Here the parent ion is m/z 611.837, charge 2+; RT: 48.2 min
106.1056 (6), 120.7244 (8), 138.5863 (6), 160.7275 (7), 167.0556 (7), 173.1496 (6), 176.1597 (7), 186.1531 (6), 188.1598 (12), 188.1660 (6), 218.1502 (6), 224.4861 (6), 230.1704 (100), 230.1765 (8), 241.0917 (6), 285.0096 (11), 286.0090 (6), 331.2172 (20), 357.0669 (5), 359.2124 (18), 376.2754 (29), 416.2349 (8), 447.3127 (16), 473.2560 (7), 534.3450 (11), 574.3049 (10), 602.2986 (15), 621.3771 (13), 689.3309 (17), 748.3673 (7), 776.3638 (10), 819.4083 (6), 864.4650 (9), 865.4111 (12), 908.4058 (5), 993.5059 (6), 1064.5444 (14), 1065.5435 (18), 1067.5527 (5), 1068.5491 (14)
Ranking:
1) (tmt)-EGGESSAK(tmt) (prob. 0.99)
Elemental formula: C45[13C]8H89N11[15N]2O19; Calculated mass: 1221.6607 Da; Order not fixed by the main ion series: none
Annotation: {"whole tag": 230.1704, "a1": 331.2172, "b1": 359.2124, "y1": 376.2754, "b2": 416.2349, "y2": 447.3127, "b3": 473.2560, "y3": 534.3450, "a4": 574.3049, "b4": 602.2986, "y4": 621.3771, "b5": 689.3309, "a6": 748.3673, "b6": 776.3638, "y7": 864.4650}

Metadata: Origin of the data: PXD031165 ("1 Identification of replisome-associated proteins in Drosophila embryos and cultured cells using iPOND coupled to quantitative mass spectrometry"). Organism: Drosophila melanogaster. Conditions of this sample: material: whole embryos; time: 3-5 h after egg laying (post-MZT); extract: iPOND streptavidin pull-down of EdU-labelled nascent chromatin; multiplexed conditions: EdU pulse and thymidine chase replicates. Cleaved with trypsin. Fragmented using HCD.